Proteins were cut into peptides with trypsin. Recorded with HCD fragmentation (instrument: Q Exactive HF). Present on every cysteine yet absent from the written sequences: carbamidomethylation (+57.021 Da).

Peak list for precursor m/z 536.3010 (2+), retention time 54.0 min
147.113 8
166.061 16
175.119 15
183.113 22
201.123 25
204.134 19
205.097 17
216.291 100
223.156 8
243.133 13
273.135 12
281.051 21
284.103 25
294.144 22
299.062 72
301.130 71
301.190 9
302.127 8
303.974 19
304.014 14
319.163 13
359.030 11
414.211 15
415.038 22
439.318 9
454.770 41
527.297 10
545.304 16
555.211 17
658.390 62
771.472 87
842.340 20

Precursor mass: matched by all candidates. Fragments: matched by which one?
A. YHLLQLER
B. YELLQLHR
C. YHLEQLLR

Best fit: A

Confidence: firm
Interpreted peaks:
771.472	y6
301.130	b2
658.390	y5
454.770	y7^2+
545.304	y4
414.211	b3
175.119	y1
273.135	a2
527.297	b4